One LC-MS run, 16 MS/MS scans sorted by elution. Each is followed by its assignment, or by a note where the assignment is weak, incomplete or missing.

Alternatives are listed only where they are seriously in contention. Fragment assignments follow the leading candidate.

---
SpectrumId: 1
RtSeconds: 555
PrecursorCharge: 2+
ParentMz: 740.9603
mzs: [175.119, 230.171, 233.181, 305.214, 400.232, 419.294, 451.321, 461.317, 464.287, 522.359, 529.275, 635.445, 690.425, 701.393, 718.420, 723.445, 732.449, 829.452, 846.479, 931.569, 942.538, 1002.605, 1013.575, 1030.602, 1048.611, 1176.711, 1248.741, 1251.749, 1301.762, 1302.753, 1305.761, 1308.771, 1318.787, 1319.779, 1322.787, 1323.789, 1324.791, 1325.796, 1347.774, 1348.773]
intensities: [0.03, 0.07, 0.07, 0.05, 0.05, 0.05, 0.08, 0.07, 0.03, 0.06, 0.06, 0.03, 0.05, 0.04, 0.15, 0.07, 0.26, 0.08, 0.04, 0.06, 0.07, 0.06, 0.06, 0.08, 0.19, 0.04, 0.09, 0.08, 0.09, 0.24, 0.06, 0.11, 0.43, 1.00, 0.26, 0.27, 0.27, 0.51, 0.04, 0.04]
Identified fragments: 451.321 y1, 522.359 y2, 635.445 y3, 461.317 b1, 718.420 b3, 846.479 b4, 1030.602 b6, 701.393 b3-17, 829.452 b4-17, 942.538 b5-17, 1013.575 b6-17, 690.425 a3, 1002.605 a6, 732.449 precursor-17^2, 305.214 whole tag
What it could be:
#1 [TMTpro]-RQEQIAK[TMTpro]: 99%
Molecular formula: C52[13C]14H115N15[15N]4O18 | Protein match: Small ribosomal subunit protein eS6 (Rps6, P62754) | Order not shown by the fragments: Q2-E3

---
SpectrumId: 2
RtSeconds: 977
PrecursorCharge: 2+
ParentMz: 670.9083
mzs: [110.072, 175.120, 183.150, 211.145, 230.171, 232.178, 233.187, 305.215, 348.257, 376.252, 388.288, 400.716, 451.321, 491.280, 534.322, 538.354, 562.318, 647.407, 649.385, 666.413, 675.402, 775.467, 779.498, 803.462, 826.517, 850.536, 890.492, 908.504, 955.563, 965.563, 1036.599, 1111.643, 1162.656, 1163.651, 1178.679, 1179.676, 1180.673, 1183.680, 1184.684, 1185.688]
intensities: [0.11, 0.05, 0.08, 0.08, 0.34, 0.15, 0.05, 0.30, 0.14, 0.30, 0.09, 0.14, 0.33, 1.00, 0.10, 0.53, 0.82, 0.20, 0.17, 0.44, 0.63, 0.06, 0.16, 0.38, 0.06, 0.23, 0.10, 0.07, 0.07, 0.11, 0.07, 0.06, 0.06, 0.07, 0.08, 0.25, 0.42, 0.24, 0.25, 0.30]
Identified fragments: 451.321 y1, 538.354 y2, 666.413 y3, 779.498 y4, 850.536 y5, 965.563 y6, 376.252 b1, 491.280 b2, 562.318 b3, 675.402 b4, 803.462 b5, 890.492 b6, 649.385 y3-17, 348.257 a1, 534.322 a3, 647.407 a4, 775.467 a5, 305.215 whole tag
What it could be:
#1 [TMTpro]-ADAIQSK[TMTpro]: 99%
Molecular formula: C46[13C]14H103N11[15N]4O18 | Protein match: Spectrin beta chain, erythrocytic (Sptb, P15508) | Order not shown by the fragments: none

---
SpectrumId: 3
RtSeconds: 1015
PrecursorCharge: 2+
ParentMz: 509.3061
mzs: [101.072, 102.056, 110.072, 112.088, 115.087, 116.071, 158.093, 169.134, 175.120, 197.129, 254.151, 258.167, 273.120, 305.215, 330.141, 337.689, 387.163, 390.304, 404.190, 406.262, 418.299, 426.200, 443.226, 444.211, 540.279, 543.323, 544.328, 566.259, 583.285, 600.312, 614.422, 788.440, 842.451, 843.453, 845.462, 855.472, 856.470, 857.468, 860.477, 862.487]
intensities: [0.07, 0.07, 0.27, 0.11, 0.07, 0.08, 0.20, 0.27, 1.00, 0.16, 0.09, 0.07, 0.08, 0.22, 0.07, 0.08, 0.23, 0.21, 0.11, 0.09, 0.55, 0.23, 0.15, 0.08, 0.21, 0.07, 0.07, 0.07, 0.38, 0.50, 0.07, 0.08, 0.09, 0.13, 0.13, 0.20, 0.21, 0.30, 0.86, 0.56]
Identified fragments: 175.120 y1, 404.190 y4, 600.312 y6, 418.299 b1, 614.422 b3, 158.093 y1-17, 273.120 y2-17, 330.141 y3-17, 387.163 y4-17, 583.285 y6-17, 390.304 a1, 254.151 internal PVG, 426.200 internal PVGGD, 112.088 immonium R-17, 305.215 whole tag
What it could be:
#1 [TMTpro]-LPVGGDR: 95%
Molecular formula: C38[13C]7H77N11[15N]2O13 | Protein match: Synaptotagmin-like protein 4 (Sytl4, Q9R0Q1) | Order not shown by the fragments: P2-V3, G4-D6

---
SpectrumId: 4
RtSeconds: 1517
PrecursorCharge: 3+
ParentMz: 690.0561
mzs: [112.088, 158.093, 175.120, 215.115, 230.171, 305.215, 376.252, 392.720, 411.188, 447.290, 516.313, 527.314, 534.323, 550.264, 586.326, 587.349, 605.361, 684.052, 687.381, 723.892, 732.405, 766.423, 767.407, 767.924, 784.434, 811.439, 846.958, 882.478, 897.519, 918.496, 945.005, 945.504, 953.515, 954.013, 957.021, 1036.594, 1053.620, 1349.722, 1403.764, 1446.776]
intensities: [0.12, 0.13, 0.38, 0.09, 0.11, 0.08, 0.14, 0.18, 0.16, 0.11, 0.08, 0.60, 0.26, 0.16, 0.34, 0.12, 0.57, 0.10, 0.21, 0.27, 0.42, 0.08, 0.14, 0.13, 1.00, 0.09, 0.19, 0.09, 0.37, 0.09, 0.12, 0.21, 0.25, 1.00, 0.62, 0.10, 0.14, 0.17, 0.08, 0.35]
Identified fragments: 175.120 y1, 687.381 y7, 784.434 y8, 392.720 y8^2, 897.519 y9, 1053.620 y10, 527.314 y10^2, 732.405 y14^2, 767.924 y15^2, 811.439 y16^2, 846.958 y17^2, 376.252 b1, 447.290 b2, 534.323 b3, 605.361 b4, 586.326 b9^2, 158.093 y1-17, 215.115 y2-17, 766.423 y8-18, 767.407 y8-17, 1036.594 y10-17, 1349.722 y13-17, 1446.776 y14-17, 723.892 y14-17^2, 516.313 b3-18, 587.349 b4-18, 684.052 precursor-18^3, 411.188 internal PPTD, 112.088 immonium R-17, 305.215 whole tag
What it could be:
#1 [TMTpro]-AASAPPTDRLPPASSLGR: 99%
Molecular formula: C83[13C]7H151N25[15N]2O28 | Protein match: Proline rich basic protein 1 (Prob1, A0A087WR45) | Order not shown by the fragments: P5-D8, P12-G17

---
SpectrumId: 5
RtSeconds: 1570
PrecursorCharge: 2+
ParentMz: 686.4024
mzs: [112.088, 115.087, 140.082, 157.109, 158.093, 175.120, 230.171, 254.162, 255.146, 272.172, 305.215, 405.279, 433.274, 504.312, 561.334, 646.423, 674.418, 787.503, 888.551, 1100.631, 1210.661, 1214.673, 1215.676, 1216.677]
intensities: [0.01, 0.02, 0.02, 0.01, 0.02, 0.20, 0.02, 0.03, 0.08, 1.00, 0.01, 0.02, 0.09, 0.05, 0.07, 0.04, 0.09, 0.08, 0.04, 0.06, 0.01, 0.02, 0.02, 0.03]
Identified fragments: 175.120 y1, 272.172 y2, 433.274 b1, 504.312 b2, 561.334 b3, 674.418 b4, 787.503 b5, 888.551 b6, 1100.631 b8, 157.109 y1-18, 158.093 y1-17, 254.162 y2-18, 255.146 y2-17, 405.279 a1, 646.423 a4, 112.088 immonium R-17, 305.215 whole tag
What it could be:
#1 [TMTpro]-QAGLLTPDPR: 99%
Molecular formula: C54[13C]7H103N15[15N]2O18 | Protein match: Small ribosomal subunit protein uS9m (Mrps9, Q9D7N3) | Order not shown by the fragments: P7-D8

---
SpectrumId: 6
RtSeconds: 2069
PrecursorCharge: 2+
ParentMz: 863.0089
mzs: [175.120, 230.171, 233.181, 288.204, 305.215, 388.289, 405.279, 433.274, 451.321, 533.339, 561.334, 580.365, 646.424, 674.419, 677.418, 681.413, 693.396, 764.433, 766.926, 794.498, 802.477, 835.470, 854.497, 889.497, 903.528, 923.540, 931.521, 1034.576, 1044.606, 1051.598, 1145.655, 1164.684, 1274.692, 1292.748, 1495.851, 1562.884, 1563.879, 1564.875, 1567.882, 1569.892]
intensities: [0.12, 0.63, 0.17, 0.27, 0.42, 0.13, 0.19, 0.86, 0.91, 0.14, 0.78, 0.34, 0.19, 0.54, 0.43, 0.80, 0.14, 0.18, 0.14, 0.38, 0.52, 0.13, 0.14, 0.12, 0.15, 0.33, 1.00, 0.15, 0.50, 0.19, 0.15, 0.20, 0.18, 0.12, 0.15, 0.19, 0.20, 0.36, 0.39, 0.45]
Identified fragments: 451.321 y1, 580.365 y2, 681.413 y3, 794.498 y4, 923.540 y5, 1051.598 y6, 1164.684 y7, 1292.748 y8, 433.274 b1, 561.334 b2, 674.419 b3, 802.477 b4, 931.521 b5, 1044.606 b6, 1145.655 b7, 1274.692 b8, 1034.576 y6-17, 405.279 a1, 533.339 a2, 646.424 a3, 903.528 a5, 854.497 precursor-17^2, 305.215 whole tag
What it could be:
#1 [TMTpro]-QQLQEITEK[TMTpro]: 99%
Molecular formula: C63[13C]14H131N15[15N]4O24 | Protein match: Collectin-12 (Colec12, Q8K4Q8) | Order not shown by the fragments: none
Further peaks fit a co-eluting peptide: [TMTpro]-GSMIAAPDPEK[TMTpro] (2+, m/z 862.48): 677.418 y3, 693.396 b4, 764.433 b5, 835.470 b6, 889.497 y5

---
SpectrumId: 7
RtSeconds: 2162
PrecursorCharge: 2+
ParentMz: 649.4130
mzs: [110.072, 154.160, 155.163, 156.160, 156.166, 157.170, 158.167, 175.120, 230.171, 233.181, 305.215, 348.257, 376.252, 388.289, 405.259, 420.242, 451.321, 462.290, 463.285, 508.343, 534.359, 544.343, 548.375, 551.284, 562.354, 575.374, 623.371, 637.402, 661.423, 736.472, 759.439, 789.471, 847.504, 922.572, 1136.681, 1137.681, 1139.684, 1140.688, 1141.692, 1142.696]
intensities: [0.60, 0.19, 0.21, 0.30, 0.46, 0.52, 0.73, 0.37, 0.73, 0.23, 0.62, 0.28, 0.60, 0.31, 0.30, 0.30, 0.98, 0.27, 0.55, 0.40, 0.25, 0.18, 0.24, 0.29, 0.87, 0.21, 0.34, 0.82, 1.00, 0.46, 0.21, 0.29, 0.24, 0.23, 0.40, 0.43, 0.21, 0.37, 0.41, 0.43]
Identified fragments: 451.321 y1, 922.572 y6, 376.252 b1, 847.504 b6, 348.257 a1, 305.215 whole tag
What it could be:
#1 [TMTpro]-ALGAMVK[TMTpro]: 80%
#2 [TMTpro]-AGLGMLK[TMTpro]: 10%
More than one peptide fits the precursor and some of the fragments.

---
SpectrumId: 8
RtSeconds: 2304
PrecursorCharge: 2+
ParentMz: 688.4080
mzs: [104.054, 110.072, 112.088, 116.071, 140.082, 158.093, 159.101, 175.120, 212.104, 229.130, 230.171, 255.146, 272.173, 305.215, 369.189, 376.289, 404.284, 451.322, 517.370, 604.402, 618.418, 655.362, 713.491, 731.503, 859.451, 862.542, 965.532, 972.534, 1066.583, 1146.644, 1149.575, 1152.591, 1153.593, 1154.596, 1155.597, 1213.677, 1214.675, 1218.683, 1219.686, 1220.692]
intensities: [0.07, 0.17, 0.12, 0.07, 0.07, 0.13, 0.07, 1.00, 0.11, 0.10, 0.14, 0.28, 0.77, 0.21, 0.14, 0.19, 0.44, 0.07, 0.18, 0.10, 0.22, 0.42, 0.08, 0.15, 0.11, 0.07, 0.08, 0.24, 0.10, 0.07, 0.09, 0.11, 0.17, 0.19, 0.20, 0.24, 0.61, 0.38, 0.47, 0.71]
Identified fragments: 175.120 y1, 272.173 y2, 859.451 y7, 972.534 y8, 404.284 b1, 517.370 b2, 618.418 b3, 731.503 b4, 862.542 b5, 158.093 y1-17, 255.146 y2-17, 369.189 y3-17, 713.491 b4-18, 376.289 a1, 212.104 internal NP, 104.054 immonium M, 112.088 immonium R-17, 305.215 whole tag
What it could be:
#1 [TMTpro]-VITIMQNPR: 99%
Molecular formula: C54[13C]7H107N15[15N]2O16S | Order not shown by the fragments: Q6-N7

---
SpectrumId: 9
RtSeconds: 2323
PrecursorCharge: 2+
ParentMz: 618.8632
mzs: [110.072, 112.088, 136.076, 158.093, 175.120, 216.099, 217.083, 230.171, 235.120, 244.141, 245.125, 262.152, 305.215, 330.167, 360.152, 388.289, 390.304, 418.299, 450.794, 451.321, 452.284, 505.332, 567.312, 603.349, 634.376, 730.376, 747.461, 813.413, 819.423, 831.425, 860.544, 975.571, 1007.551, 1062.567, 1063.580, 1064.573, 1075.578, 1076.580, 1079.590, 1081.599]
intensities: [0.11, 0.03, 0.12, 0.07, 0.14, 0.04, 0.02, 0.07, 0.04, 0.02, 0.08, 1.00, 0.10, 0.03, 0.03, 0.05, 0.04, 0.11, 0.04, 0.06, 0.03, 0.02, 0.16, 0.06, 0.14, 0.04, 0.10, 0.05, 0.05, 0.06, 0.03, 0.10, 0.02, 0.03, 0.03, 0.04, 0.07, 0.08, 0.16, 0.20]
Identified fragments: 175.120 y1, 262.152 y2, 603.349 y5, 819.423 y7, 418.299 b1, 505.332 b2, 634.376 b3, 747.461 b4, 860.544 b5, 975.571 b6, 158.093 y1-17, 244.141 y2-18, 245.125 y2-17, 360.152 y3-17, 390.304 a1, 217.083 internal SE, 330.167 internal SEI, 112.088 immonium R-17, 305.215 whole tag
What it could be:
#1 [TMTpro]-ISEIIDSR: 99%
Molecular formula: C47[13C]7H94N12[15N]2O18 | Protein match: Phosphatidylinositol 3-kinase regulatory subunit alpha (Pik3r1, P26450) | Order not shown by the fragments: none

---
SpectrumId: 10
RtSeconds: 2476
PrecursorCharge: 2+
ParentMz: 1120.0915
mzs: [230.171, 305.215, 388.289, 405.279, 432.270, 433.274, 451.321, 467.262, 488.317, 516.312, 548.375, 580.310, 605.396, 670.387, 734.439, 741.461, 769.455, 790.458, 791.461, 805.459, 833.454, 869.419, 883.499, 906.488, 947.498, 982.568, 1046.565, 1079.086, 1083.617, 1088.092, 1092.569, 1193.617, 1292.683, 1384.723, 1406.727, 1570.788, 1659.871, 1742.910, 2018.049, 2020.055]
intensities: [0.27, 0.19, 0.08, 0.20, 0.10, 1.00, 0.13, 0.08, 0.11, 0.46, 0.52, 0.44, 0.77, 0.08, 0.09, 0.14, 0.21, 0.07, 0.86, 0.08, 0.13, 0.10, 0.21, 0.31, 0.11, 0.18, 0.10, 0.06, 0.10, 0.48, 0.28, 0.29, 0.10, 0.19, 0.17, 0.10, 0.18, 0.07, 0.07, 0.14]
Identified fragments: 451.321 y1, 548.375 y2, 605.396 y3, 734.439 y4, 791.461 y5, 906.488 y6, 1092.569 y7, 1193.617 y8, 1292.683 y9, 1406.727 y10, 1659.871 y13, 433.274 b1, 580.310 b2, 833.454 b5, 947.498 b6, 1046.565 b7, 1742.910 y14-64, 516.312 b2-64, 670.387 b4-64, 769.455 b5-64, 883.499 b6-64, 982.568 b7-64, 1083.617 b8-64, 1384.723 b10-64, 1570.788 b12-64, 405.279 a1, 805.459 a5, 1088.092 precursor-64^2, 467.262 internal PGVNV, 305.215 whole tag
What it could be:
#1 [TMTpro]-QM[Oxidation]PGVNVTWDGEGPK[TMTpro]: 99%
Molecular formula: C86[13C]14H157N21[15N]4O30S | Protein match: Pyruvate dehydrogenase protein X component, mitochondrial (Pdhx, Q8BKZ9) | Order not shown by the fragments: P3-V5

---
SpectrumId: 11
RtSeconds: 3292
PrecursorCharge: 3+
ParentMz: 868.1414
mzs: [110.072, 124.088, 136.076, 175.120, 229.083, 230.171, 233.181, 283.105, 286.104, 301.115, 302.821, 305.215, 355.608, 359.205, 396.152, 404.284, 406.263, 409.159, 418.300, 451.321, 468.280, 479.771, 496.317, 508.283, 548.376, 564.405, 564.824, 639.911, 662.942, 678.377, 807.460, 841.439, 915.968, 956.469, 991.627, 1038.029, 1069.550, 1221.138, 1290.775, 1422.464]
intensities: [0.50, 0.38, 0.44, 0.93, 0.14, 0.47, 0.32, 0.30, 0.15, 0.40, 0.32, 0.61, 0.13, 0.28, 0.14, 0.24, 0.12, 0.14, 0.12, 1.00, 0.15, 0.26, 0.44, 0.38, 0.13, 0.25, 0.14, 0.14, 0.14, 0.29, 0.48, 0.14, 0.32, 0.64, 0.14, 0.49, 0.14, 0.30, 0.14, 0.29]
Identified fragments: 175.120 y1, 991.627 y6, 496.317 y6^2, 1290.775 y9, 406.263 b1, 678.377 b4, 841.439 b5, 956.469 b6, 1069.550 b7, 136.076 immonium Y, 305.215 whole tag
What it could be:
#1 [TMTpro]-TGSQYDIQDAIDK[TMTpro]GLVDR: 90%
Molecular formula: C100[13C]14H186N26[15N]4O38 | Protein match: Desmoplakin (Dsp, E9Q557) | Order not shown by the fragments: G2-Q4, Q8-D9, A10-D12, K13-D17

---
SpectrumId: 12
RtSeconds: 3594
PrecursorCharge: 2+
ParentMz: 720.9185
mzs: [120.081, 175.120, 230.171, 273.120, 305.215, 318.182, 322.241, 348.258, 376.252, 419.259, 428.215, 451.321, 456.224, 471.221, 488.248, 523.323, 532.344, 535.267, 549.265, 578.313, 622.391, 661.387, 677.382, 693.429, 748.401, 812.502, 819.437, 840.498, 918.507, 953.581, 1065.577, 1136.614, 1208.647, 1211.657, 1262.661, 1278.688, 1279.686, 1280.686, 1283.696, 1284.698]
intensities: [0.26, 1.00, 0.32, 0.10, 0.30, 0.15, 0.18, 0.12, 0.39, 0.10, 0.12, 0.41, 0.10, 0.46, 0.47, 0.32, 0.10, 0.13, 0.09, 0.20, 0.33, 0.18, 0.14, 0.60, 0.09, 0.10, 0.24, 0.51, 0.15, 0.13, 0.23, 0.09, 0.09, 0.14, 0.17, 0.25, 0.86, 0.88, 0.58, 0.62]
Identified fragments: 175.120 y1, 488.248 y4, 748.401 y6, 819.437 y7, 918.507 y8, 1065.577 y9, 376.252 b1, 523.323 b2, 622.391 b3, 693.429 b4, 840.498 b5, 953.581 b6, 273.120 y2-17, 471.221 y4-17, 348.258 a1, 812.502 a5, 318.182 internal FVA, 120.081 immonium F, 305.215 whole tag
What it could be:
#1 [TMTpro]-AFVAFIPTDR: 99%
Molecular formula: C62[13C]7H106N14[15N]2O17 | Protein match: Leucine-rich repeat-containing protein 10 (Lrrc10, Q8K3W2) | Order not shown by the fragments: P7-D9

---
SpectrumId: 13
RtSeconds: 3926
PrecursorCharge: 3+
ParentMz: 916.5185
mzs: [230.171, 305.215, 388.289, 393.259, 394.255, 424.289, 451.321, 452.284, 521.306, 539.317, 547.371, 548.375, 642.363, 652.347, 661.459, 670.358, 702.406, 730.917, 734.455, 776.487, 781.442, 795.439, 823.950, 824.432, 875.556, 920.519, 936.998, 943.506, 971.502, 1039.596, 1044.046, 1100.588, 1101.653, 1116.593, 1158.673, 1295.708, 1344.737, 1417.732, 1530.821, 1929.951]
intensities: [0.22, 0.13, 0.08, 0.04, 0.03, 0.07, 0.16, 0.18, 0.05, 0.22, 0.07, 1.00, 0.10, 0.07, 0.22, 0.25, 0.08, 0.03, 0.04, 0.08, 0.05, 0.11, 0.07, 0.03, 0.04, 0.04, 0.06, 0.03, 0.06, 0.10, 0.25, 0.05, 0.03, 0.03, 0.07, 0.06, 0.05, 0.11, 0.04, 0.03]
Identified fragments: 451.321 y1, 548.375 y2, 661.459 y3, 776.487 y4, 875.556 y5, 1101.653 y7, 1158.673 y8, 1344.737 y10, 1039.596 y14^2, 452.284 b1, 539.317 b2, 670.358 b3, 824.432 b5, 971.502 b6, 702.406 b7^2, 730.917 b8^2, 795.439 b9^2, 823.950 b10^2, 936.998 b12^2, 1044.046 b14^2, 1100.588 b15^2, 521.306 b2-18, 652.347 b3-18, 424.289 a1, 642.363 a3, 943.506 a6, 734.455 internal PGFK[TMTpro], 920.519 internal PGFK[TMTpro]GE, 305.215 whole tag
What it could be:
#1 [TMTpro]-FSMPGFK[TMTpro]GEGPEVDIPK[TMTpro]: 99%
Molecular formula: C108[13C]21H202N22[15N]6O34S | Protein match: AHNAK nucleoprotein (Ahnak, E9Q616) | Order not shown by the fragments: P4-G5, P11-E12

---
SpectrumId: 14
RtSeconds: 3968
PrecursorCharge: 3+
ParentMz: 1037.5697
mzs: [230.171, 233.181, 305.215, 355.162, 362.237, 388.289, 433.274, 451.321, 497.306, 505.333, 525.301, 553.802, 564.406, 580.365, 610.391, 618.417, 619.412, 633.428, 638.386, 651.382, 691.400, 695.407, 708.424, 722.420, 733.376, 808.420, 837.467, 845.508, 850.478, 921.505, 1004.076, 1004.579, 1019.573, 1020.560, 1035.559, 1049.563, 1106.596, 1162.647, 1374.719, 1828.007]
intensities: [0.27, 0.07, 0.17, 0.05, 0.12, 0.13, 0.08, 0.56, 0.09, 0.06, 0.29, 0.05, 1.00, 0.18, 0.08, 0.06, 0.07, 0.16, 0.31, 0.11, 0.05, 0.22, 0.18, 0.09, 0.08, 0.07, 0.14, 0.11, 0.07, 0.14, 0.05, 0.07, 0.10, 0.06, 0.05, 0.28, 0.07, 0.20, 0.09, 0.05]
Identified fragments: 433.274 b1, 651.382 b3, 722.420 b4, 850.478 b5, 1035.559 b7, 1106.596 b8, 1828.007 y13-64, 305.215 whole tag
What it could be:
#1 [TMTpro]-QFAAQANAIGPWIQNK[TMTpro]M[Oxidation]EEIAR: 90%
Molecular formula: C126[13C]14H222N34[15N]4O39S | Protein match: Alpha-actinin-2 (Actn2, Q9JI91) | Order not shown by the fragments: F2-A3, A6-N7, I9-R22

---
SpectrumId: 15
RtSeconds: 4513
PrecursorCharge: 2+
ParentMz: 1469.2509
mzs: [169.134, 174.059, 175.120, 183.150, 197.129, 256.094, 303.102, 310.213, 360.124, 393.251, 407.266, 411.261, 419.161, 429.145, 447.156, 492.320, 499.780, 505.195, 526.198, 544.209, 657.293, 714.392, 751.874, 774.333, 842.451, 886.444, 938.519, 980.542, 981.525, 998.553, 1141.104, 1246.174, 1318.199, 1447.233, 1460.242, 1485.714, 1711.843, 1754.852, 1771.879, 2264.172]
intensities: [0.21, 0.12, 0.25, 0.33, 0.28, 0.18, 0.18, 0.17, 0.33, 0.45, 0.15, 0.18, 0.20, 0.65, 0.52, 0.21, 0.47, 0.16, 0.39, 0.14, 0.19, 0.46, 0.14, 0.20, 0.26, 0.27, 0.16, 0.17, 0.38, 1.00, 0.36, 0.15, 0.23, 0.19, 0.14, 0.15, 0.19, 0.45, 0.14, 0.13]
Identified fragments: 175.120 y1, 714.392 y8, 998.553 y10, 751.874 y14^2, 1771.879 y17, 886.444 y17^2, 1141.104 y22^2, 1246.174 y24^2, 1318.199 y26^2, 174.059 b1, 303.102 b2, 360.124 b3, 447.156 b4, 544.209 b5, 657.293 b6, 980.542 y10-18, 981.525 y10-17, 1485.714 y14-17, 1754.852 y17-17, 2264.172 y22-17, 429.145 b4-18, 526.198 b5-18, 419.161 a4, 1460.242 precursor-18^2, 169.134 internal PV-28, 197.129 internal PV, 310.213 internal IPV, 407.266 internal PIPV, 411.261 internal PVLT, 505.195 internal PYED
What it could be:
#1 [Acetyl]-MEGSPIPVLTVPTAPYEDQRPTGGGGLR: 90%
Molecular formula: C128H205N35O42S | Protein match: Phosphoglucomutase-like protein 5 (Pgm5, Q8BZF8) | Order not shown by the fragments: P7-V11, P12-A14, P15-D18, Q19-R20, P21-L27

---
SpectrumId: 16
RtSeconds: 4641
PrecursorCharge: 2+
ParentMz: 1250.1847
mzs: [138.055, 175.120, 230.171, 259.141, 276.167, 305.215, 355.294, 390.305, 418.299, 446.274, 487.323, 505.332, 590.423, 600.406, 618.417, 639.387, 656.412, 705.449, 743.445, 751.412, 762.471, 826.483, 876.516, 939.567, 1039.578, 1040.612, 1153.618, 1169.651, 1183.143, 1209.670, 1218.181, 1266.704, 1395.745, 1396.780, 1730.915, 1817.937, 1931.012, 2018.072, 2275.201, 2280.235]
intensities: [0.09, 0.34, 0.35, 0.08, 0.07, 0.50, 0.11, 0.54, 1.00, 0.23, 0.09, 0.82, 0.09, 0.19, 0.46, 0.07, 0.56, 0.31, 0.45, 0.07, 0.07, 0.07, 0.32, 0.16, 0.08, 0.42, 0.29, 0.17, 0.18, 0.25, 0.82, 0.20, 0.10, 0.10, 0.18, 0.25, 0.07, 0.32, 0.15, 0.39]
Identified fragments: 175.120 y1, 276.167 y2, 446.274 y4, 656.412 y6, 743.445 y7, 418.299 b1, 505.332 b2, 618.417 b3, 705.449 b4, 762.471 b5, 876.516 b6, 1039.578 b7, 1153.618 b8, 1266.704 b9, 1395.745 b10, 259.141 y2-17, 639.387 y6-17, 826.483 y8-64, 939.567 y9-64, 1040.612 y10-64, 1169.651 y11-64, 1396.780 y13-64, 1730.915 y16-64, 1817.937 y17-64, 2018.072 y19-64, 487.323 b2-18, 600.406 b3-18, 390.305 a1, 590.423 a3, 1218.181 precursor-64^2, 305.215 whole tag
What it could be:
#1 [TMTpro]-LSISGNYNLETLM[Oxidation]SPLGITR: 99%
Molecular formula: C103[13C]7H184N26[15N]2O35S | Protein match: Alpha-1-antitrypsin 1-5 (Serpina1e, Q00898) | Order not shown by the fragments: T11-M13, P15-L16, G17-I18

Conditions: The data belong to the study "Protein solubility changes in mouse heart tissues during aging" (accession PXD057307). The origin of the sample is Mus musculus. The study examines how protein solubility changes in mouse heart tissue with aging, profiling soluble and insoluble protein fractions. Samples from different ages were labeled with 18-plex TMT, pooled and fractionated, so each run holds all conditions. Experimental condition: material: heart tissue; fraction: 31. Digest: trypsin. Data were collected with HCD fragmentation on Q Exactive HF.